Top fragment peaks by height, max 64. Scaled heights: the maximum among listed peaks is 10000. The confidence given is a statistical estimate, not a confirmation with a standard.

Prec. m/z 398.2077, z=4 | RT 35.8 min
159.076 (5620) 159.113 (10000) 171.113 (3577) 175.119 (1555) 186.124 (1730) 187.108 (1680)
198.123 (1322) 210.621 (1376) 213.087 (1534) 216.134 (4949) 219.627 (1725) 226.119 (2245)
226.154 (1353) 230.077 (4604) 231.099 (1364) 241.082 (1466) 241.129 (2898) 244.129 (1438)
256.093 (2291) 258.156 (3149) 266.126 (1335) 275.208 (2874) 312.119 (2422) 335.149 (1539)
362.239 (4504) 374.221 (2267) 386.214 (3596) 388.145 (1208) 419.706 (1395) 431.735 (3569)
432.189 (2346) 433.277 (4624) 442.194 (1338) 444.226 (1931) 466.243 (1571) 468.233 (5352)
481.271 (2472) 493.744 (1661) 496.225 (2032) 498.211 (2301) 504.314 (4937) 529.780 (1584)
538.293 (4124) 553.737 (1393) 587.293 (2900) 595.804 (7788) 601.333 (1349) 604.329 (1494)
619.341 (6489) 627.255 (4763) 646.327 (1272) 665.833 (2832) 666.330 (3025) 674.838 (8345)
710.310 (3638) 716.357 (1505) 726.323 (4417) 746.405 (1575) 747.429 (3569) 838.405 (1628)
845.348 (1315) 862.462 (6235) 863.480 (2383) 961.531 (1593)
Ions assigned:
int. GT	159.076
int. GI	171.113
int. SK-18	198.123
int. SK	216.134
int. DN	230.077
int. DK	244.129
y2	275.208
y3	362.239
y7^2	374.221
int. GTDN	388.145
y8^2	431.735
y4	433.277
y9^2	481.271
y5	504.314
y10-17^2	529.780
y10^2	538.293
y11-17^2	587.293
y11^2	595.804
y6-18	601.333
y6	619.341
y12^2	646.327
y13-18^2	665.833
y13-17^2	666.330
y13^2	674.838
y7	747.429
y8	862.462
y9	961.531
Putative peptide: AGIGTDNVDKDAASKK [0.99]
Chemical formula: C65H112N20O26
Calculated monoisotopic mass: 1588.8057 Da
Matched intensity: 53%
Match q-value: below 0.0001
Species: Ruegeria pomeroyi
Measured neutral mass: 1588.802 Da
Stretches of unproven order: A1-I3

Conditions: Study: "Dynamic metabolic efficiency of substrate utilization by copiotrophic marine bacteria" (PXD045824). The study's record names Alteromonas macleodii and Ruegeria pomeroyi DSS-3. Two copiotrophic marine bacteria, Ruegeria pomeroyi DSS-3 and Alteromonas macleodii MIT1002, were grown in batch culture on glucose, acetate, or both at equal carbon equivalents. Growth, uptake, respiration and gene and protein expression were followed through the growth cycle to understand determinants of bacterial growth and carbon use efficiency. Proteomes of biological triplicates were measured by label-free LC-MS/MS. Sample conditions: strain: DSS-3; material: cells; medium: glucose + acetate. The digest was prepared with trypsin. Mass spectrometer used: Orbitrap Fusion.